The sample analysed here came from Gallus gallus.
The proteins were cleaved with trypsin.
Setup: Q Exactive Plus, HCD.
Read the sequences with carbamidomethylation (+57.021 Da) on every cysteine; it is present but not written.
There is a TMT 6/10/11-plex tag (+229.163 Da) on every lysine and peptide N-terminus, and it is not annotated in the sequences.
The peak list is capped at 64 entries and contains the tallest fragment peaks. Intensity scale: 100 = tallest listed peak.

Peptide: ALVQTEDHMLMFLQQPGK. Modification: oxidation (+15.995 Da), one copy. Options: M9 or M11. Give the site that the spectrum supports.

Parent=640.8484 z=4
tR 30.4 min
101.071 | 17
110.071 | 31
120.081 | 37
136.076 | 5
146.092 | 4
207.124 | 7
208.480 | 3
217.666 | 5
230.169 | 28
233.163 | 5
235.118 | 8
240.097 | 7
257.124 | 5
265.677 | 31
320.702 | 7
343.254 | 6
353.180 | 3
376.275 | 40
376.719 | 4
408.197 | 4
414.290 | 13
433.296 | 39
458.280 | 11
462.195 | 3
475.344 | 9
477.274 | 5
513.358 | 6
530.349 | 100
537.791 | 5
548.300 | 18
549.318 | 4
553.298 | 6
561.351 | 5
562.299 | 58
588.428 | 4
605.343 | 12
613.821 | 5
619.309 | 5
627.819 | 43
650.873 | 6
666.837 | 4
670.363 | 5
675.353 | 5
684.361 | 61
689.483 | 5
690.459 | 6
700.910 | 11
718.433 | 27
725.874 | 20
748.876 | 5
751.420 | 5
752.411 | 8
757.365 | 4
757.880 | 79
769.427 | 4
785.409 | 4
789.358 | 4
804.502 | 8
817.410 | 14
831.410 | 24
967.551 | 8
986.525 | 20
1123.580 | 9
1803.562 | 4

Modification site M11, peptide ALVQTEDHMLM(ox)FLQQPGK. For b9^2 at 627.819 and b10^2 at 684.361, M11 gives a match and placement on M9 gives none.

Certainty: 98%
What each peak is: imm Q = 101.071; imm H = 110.071; imm F = 120.081; tag ion = 230.169; int(QQ) = 257.124; y3^2 = 265.677; y1 = 376.275; int(LM(ox)F) = 408.197; b2 = 414.290; y2 = 433.296; b3 = 513.358; y3 = 530.349; b8-18^2 = 553.298; b8^2 = 562.299; b9-17^2 = 619.309; b9^2 = 627.819; b10-18^2 = 675.353; b10^2 = 684.361; b11-18^2 = 748.876; b11^2 = 757.880; b12^2 = 831.410; b7 = 986.525